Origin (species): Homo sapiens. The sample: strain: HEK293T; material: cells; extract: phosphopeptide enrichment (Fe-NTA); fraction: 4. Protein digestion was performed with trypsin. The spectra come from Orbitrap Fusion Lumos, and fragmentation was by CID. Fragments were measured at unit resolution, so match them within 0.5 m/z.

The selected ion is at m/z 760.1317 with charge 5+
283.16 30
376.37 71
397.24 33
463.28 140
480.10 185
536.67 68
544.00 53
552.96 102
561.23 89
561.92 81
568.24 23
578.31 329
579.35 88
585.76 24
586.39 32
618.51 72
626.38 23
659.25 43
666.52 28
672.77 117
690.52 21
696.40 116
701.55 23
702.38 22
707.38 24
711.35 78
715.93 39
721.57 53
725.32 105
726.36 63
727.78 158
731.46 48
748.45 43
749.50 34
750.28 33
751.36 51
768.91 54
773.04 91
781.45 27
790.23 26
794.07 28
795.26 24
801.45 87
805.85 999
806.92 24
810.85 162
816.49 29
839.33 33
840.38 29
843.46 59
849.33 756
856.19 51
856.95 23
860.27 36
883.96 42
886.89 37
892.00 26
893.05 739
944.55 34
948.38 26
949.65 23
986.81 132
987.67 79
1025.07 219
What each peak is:
- y1, 376.37
- y2, 463.28
- y8++ or y3-NH3, 561.23
- a3, 568.24
- y3, 578.31
- y3 iso1, 579.35
- b13+++, 696.40
- y4-H2O, 707.38
- y4, 725.32
- y4 iso1, 726.36
- b15+++, 773.04
- b16+++, 810.85
- y5, 839.33
- b17+++, 849.33
- b18+++, 893.05
- b21+++, 986.81
- b22+++, 1025.07
Ranked matches:
1) [TMT6plex]-DHNSEDEDEDK[TMT6plex]Y[Phospho]ADDIDMPGQNFDSK[TMT6plex], moderate
2) [TMT6plex]-DHNS[Phospho]EDEDEDK[TMT6plex]YADDIDMPGQNFDSK[TMT6plex], very weak
Organism: Homo sapiens | Neutral mass: 3795.622 Da